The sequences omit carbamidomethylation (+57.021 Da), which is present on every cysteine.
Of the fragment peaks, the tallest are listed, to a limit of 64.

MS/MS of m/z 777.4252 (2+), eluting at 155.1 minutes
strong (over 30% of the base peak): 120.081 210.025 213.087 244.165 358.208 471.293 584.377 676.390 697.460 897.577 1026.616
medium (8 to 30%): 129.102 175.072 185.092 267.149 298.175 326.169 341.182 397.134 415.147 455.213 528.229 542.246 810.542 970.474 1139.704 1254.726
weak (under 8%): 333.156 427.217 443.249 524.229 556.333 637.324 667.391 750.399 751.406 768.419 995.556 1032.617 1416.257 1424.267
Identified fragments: 244.165: y(2), 358.208: y(3), 471.293: y(4), 584.377: y(5), 697.460: y(6), 810.542: y(7), 897.577: y(8), 1026.616: y(9), 1139.704: y(10), 1254.726: y(11), 676.390: y(12)^2, 415.147: b(4), 528.229: b(5), 970.474: b(9), 129.102: y(1)-H2O, 341.182: y(3)-NH3, 667.391: y(12)-H2O^2, 397.134: b(4)-H2O, 175.072: a(2), 768.419: p-H2O^2, 185.092: int SP, 213.087: int PD, 326.169: int PDI, 443.249: int IESL, 455.213: int PDIE, 542.246: int PDIES
Best match: DSPDIESLLILNPK (almost certain, 99%)
Mods: none
Explained intensity: 84%
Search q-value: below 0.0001
Protein: Dihydropyrimidine dehydrogenase [NADP(+)] (dpyd-1, Q18164)
Protein's organism: Caenorhabditis elegans
Observed mass: 1552.836 Da

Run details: This sample is of Caenorhabditis elegans origin. Recorded for this sample: material: whole worms; extract: tryptic digest of worm lysate. The enzyme used for digestion was trypsin. The mass spectrometer used for acquisition was Q Exactive.